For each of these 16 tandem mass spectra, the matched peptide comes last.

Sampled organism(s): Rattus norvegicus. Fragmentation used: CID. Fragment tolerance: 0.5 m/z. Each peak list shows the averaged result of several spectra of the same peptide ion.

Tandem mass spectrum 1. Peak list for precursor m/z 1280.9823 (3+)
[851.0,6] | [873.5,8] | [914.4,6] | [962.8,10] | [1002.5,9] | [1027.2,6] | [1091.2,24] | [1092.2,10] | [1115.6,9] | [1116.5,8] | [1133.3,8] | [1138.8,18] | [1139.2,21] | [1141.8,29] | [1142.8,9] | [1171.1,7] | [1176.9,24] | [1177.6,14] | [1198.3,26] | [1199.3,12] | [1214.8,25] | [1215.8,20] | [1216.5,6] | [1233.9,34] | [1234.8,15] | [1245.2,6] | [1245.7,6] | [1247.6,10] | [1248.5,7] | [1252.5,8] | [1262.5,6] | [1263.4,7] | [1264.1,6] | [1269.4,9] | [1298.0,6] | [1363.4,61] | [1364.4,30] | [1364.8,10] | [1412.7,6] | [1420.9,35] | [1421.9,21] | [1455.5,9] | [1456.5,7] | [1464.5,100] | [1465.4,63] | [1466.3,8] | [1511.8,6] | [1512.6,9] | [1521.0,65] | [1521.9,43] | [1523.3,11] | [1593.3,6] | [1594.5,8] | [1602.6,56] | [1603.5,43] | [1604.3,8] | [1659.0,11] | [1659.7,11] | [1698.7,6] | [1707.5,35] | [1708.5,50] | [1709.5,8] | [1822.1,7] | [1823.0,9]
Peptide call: VVDNPIYLSDMGAALTGAESHELQDVLEETNILKR
Reliability: secure
Matched peaks:
mz,ion
873.5,y7
914.4,b8
962.8,y16^2
1002.5,y8
1027.2,y17^2
1091.2,y19^2
1115.6,y9
1138.8,y31^3
1141.8,y20^2
1176.9,y32^3
1198.3,y21^2
1214.8,y10
1215.8,y10 isotope
1233.9,y22^2
1247.6,b11
1248.5,b11 isotope
1269.4,y23^2
1298.0,y24^2
1363.4,y25^2
1420.9,y26^2
1464.5,y27^2
1511.8,y28-H2O^2
1521.0,y28^2
1593.3,y29-H2O^2
1602.6,y29^2
1659.0,y30^2
1707.5,y31^2
1822.1,y33^2

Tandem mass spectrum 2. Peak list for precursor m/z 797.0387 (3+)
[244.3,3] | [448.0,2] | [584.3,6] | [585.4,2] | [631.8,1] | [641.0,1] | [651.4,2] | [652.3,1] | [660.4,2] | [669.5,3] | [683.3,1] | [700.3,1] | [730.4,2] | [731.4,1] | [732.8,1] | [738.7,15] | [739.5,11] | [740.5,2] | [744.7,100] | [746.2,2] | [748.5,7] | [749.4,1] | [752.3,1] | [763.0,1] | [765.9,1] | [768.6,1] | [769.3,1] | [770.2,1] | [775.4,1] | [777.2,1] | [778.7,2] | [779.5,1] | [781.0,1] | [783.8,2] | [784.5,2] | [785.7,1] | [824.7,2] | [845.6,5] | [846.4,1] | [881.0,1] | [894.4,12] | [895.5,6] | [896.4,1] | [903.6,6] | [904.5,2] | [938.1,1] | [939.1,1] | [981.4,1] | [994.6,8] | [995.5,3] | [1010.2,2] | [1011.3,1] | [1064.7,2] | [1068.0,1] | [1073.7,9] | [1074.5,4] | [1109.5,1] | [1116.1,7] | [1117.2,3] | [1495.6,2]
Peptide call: SAPDGSNASPSHTASQPNVPQDPK
Reliability: probable
Matched peaks:
mz,ion
448.0,y8^2
584.3,y5
585.4,y5 isotope
738.7,y22-H2O^3 or y22-NH3^3
744.7,y22^3
748.5,b16^2
894.4,y8
895.5,y8 isotope
903.6,b19^2
1010.2,y20^2
1073.7,b22^2
1116.1,y22^2

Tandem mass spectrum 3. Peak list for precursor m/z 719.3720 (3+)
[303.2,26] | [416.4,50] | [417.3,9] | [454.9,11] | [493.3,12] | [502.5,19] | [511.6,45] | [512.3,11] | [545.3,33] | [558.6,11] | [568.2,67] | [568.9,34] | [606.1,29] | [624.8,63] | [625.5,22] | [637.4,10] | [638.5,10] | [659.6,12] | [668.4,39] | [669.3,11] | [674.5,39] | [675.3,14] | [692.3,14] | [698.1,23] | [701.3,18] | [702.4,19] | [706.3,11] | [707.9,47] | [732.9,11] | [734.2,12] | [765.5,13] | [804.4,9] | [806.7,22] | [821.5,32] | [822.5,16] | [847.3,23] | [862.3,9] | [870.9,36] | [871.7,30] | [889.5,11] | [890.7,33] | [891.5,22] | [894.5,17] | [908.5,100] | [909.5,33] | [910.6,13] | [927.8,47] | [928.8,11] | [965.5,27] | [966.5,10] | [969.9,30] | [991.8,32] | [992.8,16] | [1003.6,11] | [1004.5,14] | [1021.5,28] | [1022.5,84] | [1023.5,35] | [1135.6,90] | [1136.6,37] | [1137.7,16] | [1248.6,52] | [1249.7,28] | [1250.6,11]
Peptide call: VPAQQLQEAGILSM[Oxidation]EELQR
Reliability: secure
Matched peaks:
mz,ion
303.2,y2
416.4,y3
417.3,y3 isotope
454.9,y7^2
511.6,b10^2 or y8^2
545.3,y4
568.2,y9^2 or b11^2
624.8,b12^2
637.4,b6
659.6,b13-H2O^2
668.4,b13^2
674.5,y5
732.9,b14-H2O^2
765.5,b7
804.4,y6-NH3
806.7,b15^2
821.5,y6
822.5,y6 isotope
870.9,b16^2
894.5,b8
908.5,y7
909.5,y7 isotope
927.8,b17^2
965.5,b9
966.5,b9 isotope
991.8,b18^2
1004.5,y8-NH3 or b10-H2O
1021.5,y8
1022.5,b10
1023.5,b10 isotope
1135.6,b11
1136.6,b11 isotope
1248.6,b12
1249.7,b12 isotope

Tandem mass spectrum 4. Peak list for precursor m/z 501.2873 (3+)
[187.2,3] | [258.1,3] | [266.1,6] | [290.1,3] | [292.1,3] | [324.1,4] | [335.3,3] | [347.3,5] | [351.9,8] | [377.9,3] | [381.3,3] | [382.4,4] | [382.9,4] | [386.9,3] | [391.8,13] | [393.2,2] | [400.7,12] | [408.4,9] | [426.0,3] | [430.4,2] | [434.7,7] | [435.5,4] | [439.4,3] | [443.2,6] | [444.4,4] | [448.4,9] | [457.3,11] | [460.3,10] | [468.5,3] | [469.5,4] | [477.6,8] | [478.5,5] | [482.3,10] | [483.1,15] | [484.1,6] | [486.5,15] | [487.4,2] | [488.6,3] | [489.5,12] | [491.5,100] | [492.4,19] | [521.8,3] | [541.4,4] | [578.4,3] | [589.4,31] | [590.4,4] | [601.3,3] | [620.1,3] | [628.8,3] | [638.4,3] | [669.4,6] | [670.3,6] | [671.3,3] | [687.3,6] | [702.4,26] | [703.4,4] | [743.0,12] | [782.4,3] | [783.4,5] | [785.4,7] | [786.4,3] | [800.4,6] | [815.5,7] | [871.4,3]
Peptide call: QKTEAELLELTVK
Reliability: secure
Matched peaks:
mz,ion
347.3,y3
391.8,b7-H2O^2
400.7,b7^2
408.4,y7^2
448.4,b8-H2O^2
457.3,b8^2
460.3,y4
521.8,b9^2
578.4,b10^2
589.4,y5
590.4,y5 isotope
628.8,b11^2
687.3,b6
702.4,y6
703.4,y6 isotope
782.4,b7-H2O
800.4,b7
815.5,y7

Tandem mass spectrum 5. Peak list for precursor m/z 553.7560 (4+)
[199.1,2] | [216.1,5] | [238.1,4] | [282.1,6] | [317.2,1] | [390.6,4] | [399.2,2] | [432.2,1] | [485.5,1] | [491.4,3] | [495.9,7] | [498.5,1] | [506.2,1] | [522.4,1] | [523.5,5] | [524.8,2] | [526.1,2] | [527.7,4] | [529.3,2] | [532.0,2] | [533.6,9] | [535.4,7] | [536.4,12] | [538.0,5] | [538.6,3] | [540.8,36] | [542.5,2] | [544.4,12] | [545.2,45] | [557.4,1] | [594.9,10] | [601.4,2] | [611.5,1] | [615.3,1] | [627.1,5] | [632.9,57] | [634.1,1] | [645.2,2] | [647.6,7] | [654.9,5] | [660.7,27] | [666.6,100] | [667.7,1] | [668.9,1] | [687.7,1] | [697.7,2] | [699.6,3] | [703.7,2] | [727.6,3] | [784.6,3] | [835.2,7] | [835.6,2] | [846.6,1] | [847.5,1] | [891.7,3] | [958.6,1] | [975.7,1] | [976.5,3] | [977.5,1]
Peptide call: SQTNLTNC[Carbamidomethyl]PFHDQPHLM[Oxidation]R
Reliability: secure
Matched peaks:
mz,ion
216.1,b2
544.4,b5
594.9,y14^3
632.9,y15^3
647.6,y10^2
660.7,y16-H2O^3 or y16-NH3^3
666.6,y16^3
727.6,y11^2
784.6,y12^2
835.2,y13^2
891.7,y14^2

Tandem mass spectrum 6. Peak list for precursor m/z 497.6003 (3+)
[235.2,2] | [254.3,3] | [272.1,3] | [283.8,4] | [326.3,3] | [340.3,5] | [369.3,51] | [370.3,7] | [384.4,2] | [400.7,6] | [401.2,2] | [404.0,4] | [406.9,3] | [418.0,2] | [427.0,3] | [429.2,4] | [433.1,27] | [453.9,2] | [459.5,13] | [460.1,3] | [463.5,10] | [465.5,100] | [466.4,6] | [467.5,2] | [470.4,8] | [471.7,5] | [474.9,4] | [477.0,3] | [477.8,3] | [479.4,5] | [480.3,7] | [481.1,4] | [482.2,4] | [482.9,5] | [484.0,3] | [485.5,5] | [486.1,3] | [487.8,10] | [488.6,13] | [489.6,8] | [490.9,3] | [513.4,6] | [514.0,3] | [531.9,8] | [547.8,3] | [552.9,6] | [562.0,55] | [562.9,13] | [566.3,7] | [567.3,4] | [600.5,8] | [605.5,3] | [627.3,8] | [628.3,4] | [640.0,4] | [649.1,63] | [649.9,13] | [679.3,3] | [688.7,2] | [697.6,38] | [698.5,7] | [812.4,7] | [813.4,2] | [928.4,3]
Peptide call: PPPHHLGKEEPRP
Reliability: secure
Matched peaks:
mz,ion
272.1,y2
369.3,y3
370.3,y3 isotope
429.2,b4
433.1,b8^2 or y11^3
459.5,b12^3 or y12-H2O^3
463.5,y8^2
465.5,y12^3
480.3,y4-H2O
531.9,y9^2
562.0,b10^2
566.3,b5
600.5,y10^2
627.3,y5
628.3,y5 isotope
649.1,y11^2
697.6,y12^2
812.4,y7
813.4,y7 isotope

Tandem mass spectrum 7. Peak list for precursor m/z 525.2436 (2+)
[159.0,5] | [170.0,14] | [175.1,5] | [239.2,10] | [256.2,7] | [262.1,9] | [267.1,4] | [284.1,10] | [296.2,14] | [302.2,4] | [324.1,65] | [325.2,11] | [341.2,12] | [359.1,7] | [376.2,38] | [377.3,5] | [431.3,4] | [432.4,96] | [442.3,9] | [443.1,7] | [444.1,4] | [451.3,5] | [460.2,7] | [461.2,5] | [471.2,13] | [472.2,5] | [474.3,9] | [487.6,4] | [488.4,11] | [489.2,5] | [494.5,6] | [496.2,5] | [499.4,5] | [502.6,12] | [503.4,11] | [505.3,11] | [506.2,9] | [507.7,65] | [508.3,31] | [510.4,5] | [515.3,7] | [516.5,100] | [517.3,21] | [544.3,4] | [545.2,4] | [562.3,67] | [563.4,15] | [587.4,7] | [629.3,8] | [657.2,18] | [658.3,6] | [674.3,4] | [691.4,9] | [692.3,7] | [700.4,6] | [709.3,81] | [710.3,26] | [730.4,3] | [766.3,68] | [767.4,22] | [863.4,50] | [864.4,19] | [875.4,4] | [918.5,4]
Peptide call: WPGFGENSR
Reliability: secure
Matched peaks:
mz,ion
175.1,y1
256.2,a2
262.1,y2
284.1,b2
341.2,b3
359.1,y3-NH3
376.2,y3
377.3,y3 isotope
432.4,y8^2
505.3,y4
516.5,p-H2O^2
544.3,y5-H2O
562.3,y5
563.4,y5 isotope
674.3,b6
691.4,y6-H2O
709.3,y6
710.3,y6 isotope
766.3,y7
767.4,y7 isotope
863.4,y8
864.4,y8 isotope
875.4,b8

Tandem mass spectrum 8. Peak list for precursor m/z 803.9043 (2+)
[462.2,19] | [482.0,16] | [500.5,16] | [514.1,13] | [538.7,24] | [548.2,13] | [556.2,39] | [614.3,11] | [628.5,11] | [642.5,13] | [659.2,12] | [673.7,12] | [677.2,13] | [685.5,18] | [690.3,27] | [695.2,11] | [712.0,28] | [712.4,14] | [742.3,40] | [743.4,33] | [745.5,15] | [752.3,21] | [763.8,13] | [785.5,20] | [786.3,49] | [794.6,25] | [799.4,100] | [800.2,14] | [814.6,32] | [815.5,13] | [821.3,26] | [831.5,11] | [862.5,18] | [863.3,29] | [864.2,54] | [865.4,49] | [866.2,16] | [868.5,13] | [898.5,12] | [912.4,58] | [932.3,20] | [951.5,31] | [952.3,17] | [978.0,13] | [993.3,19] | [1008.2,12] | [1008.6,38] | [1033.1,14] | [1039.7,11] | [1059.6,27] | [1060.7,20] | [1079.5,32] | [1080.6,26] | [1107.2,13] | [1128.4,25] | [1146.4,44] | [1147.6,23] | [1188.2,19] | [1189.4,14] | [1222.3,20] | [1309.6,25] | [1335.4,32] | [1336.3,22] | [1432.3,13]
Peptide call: SPIYSFIGGEHFPR
Reliability: secure
Matched peaks:
mz,ion
548.2,b5
556.2,y4
677.2,b6-H2O
695.2,b6
712.0,y12^2
742.3,y6
799.4,y7
912.4,y8
1059.6,y9
1060.7,y9 isotope
1146.4,y10
1147.6,y10 isotope
1309.6,y11

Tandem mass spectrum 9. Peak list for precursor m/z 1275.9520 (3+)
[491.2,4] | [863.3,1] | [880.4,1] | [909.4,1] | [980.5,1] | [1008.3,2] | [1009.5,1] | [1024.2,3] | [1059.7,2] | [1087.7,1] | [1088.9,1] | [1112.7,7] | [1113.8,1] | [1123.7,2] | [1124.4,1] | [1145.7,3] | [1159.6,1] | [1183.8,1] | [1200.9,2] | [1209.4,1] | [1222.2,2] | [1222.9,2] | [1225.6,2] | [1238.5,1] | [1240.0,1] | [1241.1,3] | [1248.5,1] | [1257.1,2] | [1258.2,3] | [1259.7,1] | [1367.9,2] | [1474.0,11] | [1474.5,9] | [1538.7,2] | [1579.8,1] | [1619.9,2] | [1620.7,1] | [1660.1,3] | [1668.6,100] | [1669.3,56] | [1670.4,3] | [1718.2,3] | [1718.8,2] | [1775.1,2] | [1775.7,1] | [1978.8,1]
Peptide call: NYNVPYEPDSVVMAEAPVGVETDLIDVGFTDDVKK
Reliability: probable
Matched peaks:
mz,ion
491.2,b4
1024.2,y19^2
1059.7,y20^2
1112.7,y31^3
1145.7,y32^3
1474.0,y28^2
1538.7,y29^2
1668.6,y31^2
1669.3,b31^2

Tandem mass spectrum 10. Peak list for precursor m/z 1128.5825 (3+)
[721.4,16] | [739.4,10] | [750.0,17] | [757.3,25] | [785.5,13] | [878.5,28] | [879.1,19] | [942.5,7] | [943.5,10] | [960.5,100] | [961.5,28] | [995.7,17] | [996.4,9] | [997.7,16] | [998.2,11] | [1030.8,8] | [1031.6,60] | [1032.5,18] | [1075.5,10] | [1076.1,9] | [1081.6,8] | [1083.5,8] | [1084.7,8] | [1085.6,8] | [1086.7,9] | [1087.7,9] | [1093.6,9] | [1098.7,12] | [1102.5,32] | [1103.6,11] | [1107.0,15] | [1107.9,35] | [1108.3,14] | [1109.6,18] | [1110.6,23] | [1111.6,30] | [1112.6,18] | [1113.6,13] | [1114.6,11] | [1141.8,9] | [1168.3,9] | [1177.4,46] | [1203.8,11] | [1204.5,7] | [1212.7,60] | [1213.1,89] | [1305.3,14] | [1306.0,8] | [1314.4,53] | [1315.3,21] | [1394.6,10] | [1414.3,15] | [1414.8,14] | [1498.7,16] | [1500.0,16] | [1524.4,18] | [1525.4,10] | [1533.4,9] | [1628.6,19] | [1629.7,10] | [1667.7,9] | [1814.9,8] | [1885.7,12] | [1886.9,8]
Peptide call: VSSLGISLPQVELASFGEAGPEIAAPSAEGTVGSR
Reliability: probable
Matched peaks:
mz,ion
721.4,y15^2
739.4,b8-H2O
750.0,y16^2
757.3,b8
785.5,y17^2
878.5,y19^2
942.5,y10-H2O
960.5,y10
961.5,y10 isotope
995.7,y21^2
1030.8,y22^2
1031.6,y11
1032.5,y11 isotope
1076.1,b22-H2O^2
1081.6,b11
1102.5,y12
1103.6,y12 isotope
1141.8,b23^2
1168.3,b24-H2O^2
1177.4,b24^2
1203.8,b25-H2O^2
1213.1,b25^2
1314.4,y27^2
1394.6,b14
1414.3,y29^2
1498.7,y16
1524.4,b32-H2O^2
1533.4,b32^2
1814.9,b18

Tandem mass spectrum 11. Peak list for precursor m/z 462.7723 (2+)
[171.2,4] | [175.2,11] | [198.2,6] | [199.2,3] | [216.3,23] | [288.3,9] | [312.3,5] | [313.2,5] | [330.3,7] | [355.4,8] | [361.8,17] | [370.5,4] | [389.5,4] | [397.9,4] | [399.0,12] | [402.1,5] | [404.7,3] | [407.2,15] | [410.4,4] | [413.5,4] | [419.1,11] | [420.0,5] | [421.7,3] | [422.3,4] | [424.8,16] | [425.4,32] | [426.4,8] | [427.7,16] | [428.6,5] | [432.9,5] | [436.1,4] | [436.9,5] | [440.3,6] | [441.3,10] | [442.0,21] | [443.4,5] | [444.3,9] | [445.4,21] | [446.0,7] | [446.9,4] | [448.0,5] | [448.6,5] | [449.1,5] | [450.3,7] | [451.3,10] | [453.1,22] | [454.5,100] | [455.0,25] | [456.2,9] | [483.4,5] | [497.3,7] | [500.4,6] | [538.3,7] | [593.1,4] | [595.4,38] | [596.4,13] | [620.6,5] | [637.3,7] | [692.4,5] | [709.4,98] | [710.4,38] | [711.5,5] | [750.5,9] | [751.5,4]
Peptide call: SKNGIHLR
Reliability: secure
Matched peaks:
mz,ion
175.2,y1
198.2,b2-H2O
216.3,b2
288.3,y2
312.3,b3-H2O
330.3,b3
355.4,y6^2
407.2,y3-H2O
425.4,y3
426.4,y3 isotope
483.4,b5-NH3
500.4,b5
595.4,y5
596.4,y5 isotope
637.3,b6
709.4,y6
710.4,y6 isotope
750.5,b7
751.5,b7 isotope

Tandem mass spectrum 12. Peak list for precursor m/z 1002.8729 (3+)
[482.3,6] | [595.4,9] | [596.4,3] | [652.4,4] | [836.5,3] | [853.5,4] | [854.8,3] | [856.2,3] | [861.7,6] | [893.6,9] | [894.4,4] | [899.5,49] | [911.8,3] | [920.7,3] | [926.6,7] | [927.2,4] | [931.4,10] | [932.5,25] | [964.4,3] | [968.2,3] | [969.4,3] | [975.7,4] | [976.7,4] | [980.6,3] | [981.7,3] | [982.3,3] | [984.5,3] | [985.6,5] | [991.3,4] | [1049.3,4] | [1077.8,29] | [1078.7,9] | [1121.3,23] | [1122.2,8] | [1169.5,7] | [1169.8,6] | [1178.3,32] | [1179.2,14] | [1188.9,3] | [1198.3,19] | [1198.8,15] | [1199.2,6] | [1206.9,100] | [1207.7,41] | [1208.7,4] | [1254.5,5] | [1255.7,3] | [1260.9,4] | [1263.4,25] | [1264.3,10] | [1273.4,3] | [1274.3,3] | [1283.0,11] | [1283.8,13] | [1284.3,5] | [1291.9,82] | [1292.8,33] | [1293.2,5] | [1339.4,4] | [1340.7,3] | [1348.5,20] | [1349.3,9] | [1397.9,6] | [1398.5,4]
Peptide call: VLVIGLGNSGC[Carbamidomethyl]DIAAELSHVAQQVIISSR
Reliability: probable
Matched peaks:
mz,ion
482.3,b5
595.4,b6
596.4,b6 isotope
652.4,b7
853.5,b9
899.5,y26^3
911.8,y17^2
932.5,y27^3
984.5,y9-NH3
1049.3,y19^2
1077.8,y20^2
1121.3,y21^2
1178.3,y22^2
1206.9,y23^2
1263.4,y24^2
1273.4,b25^2
1283.0,y25-H2O^2 or y25-NH3^2
1291.9,y25^2
1348.5,y26^2
1397.9,y27^2

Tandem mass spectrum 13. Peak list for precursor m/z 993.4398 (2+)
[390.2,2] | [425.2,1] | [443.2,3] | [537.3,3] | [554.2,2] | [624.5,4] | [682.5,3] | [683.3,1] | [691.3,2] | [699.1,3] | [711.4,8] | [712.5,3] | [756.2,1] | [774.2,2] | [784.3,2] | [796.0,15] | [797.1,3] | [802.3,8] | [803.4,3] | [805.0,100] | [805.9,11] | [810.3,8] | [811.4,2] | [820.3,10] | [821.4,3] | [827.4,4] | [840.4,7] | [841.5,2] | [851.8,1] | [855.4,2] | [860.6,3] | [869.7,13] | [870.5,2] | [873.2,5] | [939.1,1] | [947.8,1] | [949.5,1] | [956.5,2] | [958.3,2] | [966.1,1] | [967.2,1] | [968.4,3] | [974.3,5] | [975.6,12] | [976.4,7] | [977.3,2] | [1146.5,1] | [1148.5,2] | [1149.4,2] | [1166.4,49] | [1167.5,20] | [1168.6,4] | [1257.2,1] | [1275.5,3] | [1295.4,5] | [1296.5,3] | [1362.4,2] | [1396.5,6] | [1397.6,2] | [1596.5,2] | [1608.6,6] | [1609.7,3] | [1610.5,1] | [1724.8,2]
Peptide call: TFEPDTEPTQESSFQSR
Reliability: secure
Matched peaks:
mz,ion
390.2,y3
537.3,y4
624.5,y5
699.1,y12^2
711.4,y6
712.5,y6 isotope
796.0,y14-H2O^2
802.3,b7-H2O
803.4,b7-H2O isotope
805.0,y14^2
820.3,b7
821.4,b7 isotope
840.4,y7
841.5,y7 isotope
869.7,y15^2
968.4,y8
1146.5,b10
1166.4,y10
1167.5,y10 isotope
1275.5,b11
1295.4,y11
1296.5,y11 isotope
1396.5,y12
1397.6,y12 isotope
1608.6,y14
1609.7,y14 isotope

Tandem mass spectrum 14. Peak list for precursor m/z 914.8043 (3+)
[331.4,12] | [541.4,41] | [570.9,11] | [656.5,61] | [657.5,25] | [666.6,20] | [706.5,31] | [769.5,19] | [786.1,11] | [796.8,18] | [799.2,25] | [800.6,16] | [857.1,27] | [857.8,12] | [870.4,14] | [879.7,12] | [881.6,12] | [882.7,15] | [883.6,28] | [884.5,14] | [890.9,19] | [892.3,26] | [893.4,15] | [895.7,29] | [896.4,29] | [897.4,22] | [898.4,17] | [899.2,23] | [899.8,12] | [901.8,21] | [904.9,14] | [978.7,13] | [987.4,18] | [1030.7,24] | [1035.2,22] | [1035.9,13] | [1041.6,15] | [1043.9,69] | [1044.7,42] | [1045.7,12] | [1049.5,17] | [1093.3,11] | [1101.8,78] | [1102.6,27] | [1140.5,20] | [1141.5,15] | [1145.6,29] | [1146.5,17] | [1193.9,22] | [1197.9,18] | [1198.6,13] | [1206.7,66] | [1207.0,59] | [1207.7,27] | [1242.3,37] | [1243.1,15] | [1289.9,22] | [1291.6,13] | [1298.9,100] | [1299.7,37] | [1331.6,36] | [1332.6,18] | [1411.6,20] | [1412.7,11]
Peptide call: RIEDALDDLVGDVWDFNLDPIALK
Reliability: secure
Matched peaks:
mz,ion
331.4,y3
541.4,y5
570.9,b10^2
656.5,y6
657.5,y6 isotope
666.6,y11^2
706.5,b13^2
769.5,y7
857.1,b15^2
883.6,y8
884.5,y8 isotope
978.7,b17-H2O^2
987.4,b17^2
1030.7,y9
1035.2,b18-H2O^2
1041.6,b9
1043.9,b18^2
1101.8,b19^2
1140.5,b10
1141.5,b10 isotope
1145.6,y10
1146.5,y10 isotope
1206.7,b21^2
1242.3,b22^2
1289.9,b23-H2O^2
1298.9,b23^2
1331.6,y11
1332.6,y11 isotope
1411.6,b13
1412.7,b13 isotope

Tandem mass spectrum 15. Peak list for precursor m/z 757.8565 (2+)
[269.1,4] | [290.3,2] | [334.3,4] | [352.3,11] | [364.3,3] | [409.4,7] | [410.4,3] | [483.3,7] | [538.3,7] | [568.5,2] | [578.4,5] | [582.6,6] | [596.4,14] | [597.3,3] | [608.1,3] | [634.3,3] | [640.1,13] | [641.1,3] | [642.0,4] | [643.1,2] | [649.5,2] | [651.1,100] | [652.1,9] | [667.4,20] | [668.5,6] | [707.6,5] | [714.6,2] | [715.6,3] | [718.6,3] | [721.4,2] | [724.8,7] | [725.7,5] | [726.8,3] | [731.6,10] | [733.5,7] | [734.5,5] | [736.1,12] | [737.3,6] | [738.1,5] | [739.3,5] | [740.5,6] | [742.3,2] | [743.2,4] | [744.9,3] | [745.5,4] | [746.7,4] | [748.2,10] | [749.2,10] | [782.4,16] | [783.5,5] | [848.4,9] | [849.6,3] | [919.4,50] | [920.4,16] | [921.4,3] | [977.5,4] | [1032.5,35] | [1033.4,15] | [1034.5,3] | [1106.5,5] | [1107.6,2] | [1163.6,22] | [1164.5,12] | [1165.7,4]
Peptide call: TLHMLHDEEYAR
Reliability: secure
Matched peaks:
mz,ion
334.3,b3-H2O
352.3,b3
409.4,y3
483.3,b4
538.3,y4
578.4,b5-H2O
596.4,b5
597.3,b5 isotope
651.1,y10^2
667.4,y5
668.5,y5 isotope
733.5,b6
749.2,p-H2O^2
782.4,y6
783.5,y6 isotope
848.4,b7
849.6,b7 isotope
919.4,y7
920.4,y7 isotope
977.5,b8
1032.5,y8
1033.4,y8 isotope
1106.5,b9
1107.6,b9 isotope
1163.6,y9
1164.5,y9 isotope

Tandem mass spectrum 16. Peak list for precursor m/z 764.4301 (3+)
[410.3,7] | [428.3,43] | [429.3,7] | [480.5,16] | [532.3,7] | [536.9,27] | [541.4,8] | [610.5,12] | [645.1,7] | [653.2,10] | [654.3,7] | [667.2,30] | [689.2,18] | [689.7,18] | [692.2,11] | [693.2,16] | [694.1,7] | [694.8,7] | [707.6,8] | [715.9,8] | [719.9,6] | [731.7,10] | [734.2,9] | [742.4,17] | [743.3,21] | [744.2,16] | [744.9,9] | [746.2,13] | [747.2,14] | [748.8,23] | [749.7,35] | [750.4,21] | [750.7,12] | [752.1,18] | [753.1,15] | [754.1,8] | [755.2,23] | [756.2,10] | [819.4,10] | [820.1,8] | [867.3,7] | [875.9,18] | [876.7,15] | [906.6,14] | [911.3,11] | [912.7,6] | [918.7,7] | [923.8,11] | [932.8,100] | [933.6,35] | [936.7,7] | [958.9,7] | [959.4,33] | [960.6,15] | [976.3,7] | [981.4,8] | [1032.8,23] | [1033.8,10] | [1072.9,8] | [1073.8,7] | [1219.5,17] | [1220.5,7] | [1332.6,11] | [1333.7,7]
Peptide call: VKLEGHELPSELPAHLLPPSK
Reliability: secure
Matched peaks:
mz,ion
410.3,y4-H2O
428.3,y4
429.3,y4 isotope
480.5,y9^2
536.9,y10^2 or b10-H2O^2
541.4,y5
610.5,b11^2
667.2,b12^2
693.2,y13^2
731.7,y20^3
749.7,y14^2
819.4,b15^2
875.9,b16^2
906.6,b8
911.3,y17^2
932.8,b17^2
959.4,y9
960.6,y9 isotope
976.3,y18^2
981.4,b18^2
1032.8,y19^2
1219.5,b11
1220.5,b11 isotope
1332.6,b12
1333.7,b12 isotope